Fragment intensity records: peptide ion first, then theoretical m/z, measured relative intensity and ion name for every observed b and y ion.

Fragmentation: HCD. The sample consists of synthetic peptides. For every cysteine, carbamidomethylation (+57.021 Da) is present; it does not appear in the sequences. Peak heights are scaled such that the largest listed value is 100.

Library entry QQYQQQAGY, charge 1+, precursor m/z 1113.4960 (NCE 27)
mz 182.08, rel 4, assignment y1
mz 257.12, rel 77, assignment b2
mz 310.14, rel 11, assignment y3
mz 420.19, rel 90, assignment b3
mz 438.20, rel 23, assignment y4
mz 548.25, rel 100, assignment b4
mz 566.26, rel 32, assignment y5
mz 676.30, rel 76, assignment b5
mz 694.32, rel 18, assignment y6
mz 804.36, rel 31, assignment b6
mz 857.38, rel 50, assignment y7
mz 875.40, rel 35, assignment b7
mz 932.42, rel 12, assignment b8
mz 985.44, rel 2, assignment y8

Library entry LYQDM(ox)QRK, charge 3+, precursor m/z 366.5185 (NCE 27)
mz 147.11, rel 5, assignment y1
mz 277.15, rel 4, assignment b2
mz 289.66, rel 5, assignment y4 2+
mz 303.21, rel 3, assignment y2
mz 347.17, rel 6, assignment y5 2+
mz 411.20, rel 41, assignment y6 2+
mz 431.27, rel 6, assignment y3
mz 492.73, rel 100, assignment y7 2+
mz 578.31, rel 11, assignment y4
mz 693.33, rel 34, assignment y5
mz 821.39, rel 6, assignment y6

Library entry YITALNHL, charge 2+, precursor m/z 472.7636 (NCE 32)
mz 132.10, rel 1, assignment y1
mz 269.16, rel 58, assignment y2
mz 277.15, rel 23, assignment b2
mz 334.69, rel 1, assignment y6 2+
mz 378.20, rel 5, assignment b3
mz 383.20, rel 33, assignment y3
mz 496.29, rel 20, assignment y4
mz 567.32, rel 23, assignment y5
mz 668.37, rel 100, assignment y6
mz 781.46, rel 9, assignment y7

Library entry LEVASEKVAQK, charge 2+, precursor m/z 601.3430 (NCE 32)
mz 147.11, rel 21, assignment y1
mz 243.13, rel 100, assignment b2
mz 275.17, rel 11, assignment y2
mz 342.20, rel 23, assignment b3
mz 346.21, rel 12, assignment y3
mz 395.23, rel 7, assignment y7 2+
mz 413.24, rel 4, assignment b4
mz 430.75, rel 13, assignment y8 2+
mz 445.28, rel 9, assignment y4
mz 480.28, rel 45, assignment y9 2+
mz 544.80, rel 17, assignment y10 2+
mz 573.37, rel 10, assignment y5
mz 629.31, rel 3, assignment b6
mz 702.41, rel 10, assignment y6
mz 789.45, rel 43, assignment y7
mz 856.48, rel 5, assignment b8
mz 860.48, rel 57, assignment y8
mz 927.51, rel 5, assignment b9
mz 959.55, rel 47, assignment y9
mz 1055.57, rel 3, assignment b10
mz 1088.59, rel 6, assignment y10

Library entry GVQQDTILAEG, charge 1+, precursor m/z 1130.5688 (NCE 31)
mz 157.10, rel 30, assignment b2
mz 276.12, rel 7, assignment y3
mz 285.16, rel 100, assignment b3
mz 413.21, rel 58, assignment b4
mz 528.24, rel 55, assignment b5
mz 629.29, rel 90, assignment b6
mz 742.37, rel 84, assignment b7
mz 855.46, rel 29, assignment b8
mz 926.49, rel 16, assignment b9

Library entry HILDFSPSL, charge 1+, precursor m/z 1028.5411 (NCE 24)
mz 251.15, rel 10, assignment b2
mz 316.19, rel 11, assignment y3
mz 364.23, rel 10, assignment b3
mz 403.22, rel 3, assignment y4
mz 479.26, rel 20, assignment b4
mz 626.33, rel 40, assignment b5
mz 665.31, rel 2, assignment y6
mz 713.36, rel 100, assignment b6
mz 778.40, rel 19, assignment y7
mz 810.41, rel 4, assignment b7
mz 891.48, rel 3, assignment y8
mz 897.45, rel 10, assignment b8

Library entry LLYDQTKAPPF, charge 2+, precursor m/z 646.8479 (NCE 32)
mz 166.09, rel 2, assignment y1
mz 227.18, rel 33, assignment b2
mz 263.14, rel 48, assignment y2
mz 360.19, rel 100, assignment y3
mz 390.24, rel 2, assignment b3
mz 431.23, rel 6, assignment y4
mz 505.27, rel 3, assignment b4
mz 533.76, rel 1, assignment y9 2+
mz 559.32, rel 6, assignment y5
mz 660.37, rel 8, assignment y6
mz 788.43, rel 4, assignment y7
mz 862.47, rel 1, assignment b7
mz 903.46, rel 8, assignment y8
mz 933.50, rel 14, assignment b8
mz 1030.56, rel 3, assignment b9
mz 1066.52, rel 7, assignment y9

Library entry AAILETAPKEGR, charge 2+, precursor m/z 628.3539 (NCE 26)
mz 143.08, rel 3, assignment b2
mz 175.12, rel 3, assignment y1
mz 232.14, rel 26, assignment y2
mz 256.17, rel 75, assignment b3
mz 361.18, rel 4, assignment y3
mz 369.25, rel 23, assignment b4
mz 379.71, rel 3, assignment y7 2+
mz 444.23, rel 16, assignment y8 2+
mz 498.29, rel 16, assignment b5
mz 500.77, rel 75, assignment y9 2+
mz 557.32, rel 70, assignment y10 2+
mz 586.33, rel 93, assignment y5
mz 592.84, rel 14, assignment y11 2+
mz 599.34, rel 11, assignment b6
mz 657.37, rel 48, assignment y6
mz 670.38, rel 10, assignment b7
mz 758.42, rel 91, assignment y7
mz 887.46, rel 100, assignment y8
mz 1000.54, rel 67, assignment y9
mz 1024.57, rel 16, assignment b10
mz 1113.63, rel 4, assignment y10

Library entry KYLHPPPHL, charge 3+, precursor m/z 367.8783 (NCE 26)
mz 132.10, rel 17, assignment y1
mz 232.14, rel 4, assignment y4 2+
mz 269.16, rel 20, assignment y2
mz 271.66, rel 13, assignment b4 2+
mz 280.66, rel 100, assignment y5 2+
mz 292.17, rel 2, assignment b2
mz 320.18, rel 3, assignment b5 2+
mz 349.19, rel 22, assignment y6 2+
mz 366.21, rel 24, assignment y3
mz 368.71, rel 8, assignment b6 2+
mz 405.25, rel 9, assignment b3
mz 405.73, rel 3, assignment y7 2+
mz 417.24, rel 5, assignment b7 2+
mz 463.27, rel 92, assignment y4
mz 485.77, rel 5, assignment b8 2+
mz 487.27, rel 26, assignment y8 2+
mz 542.31, rel 35, assignment b4
mz 560.32, rel 77, assignment y5
mz 639.36, rel 2, assignment b5
mz 697.38, rel 3, assignment y6
mz 736.41, rel 2, assignment b6
mz 833.47, rel 2, assignment b7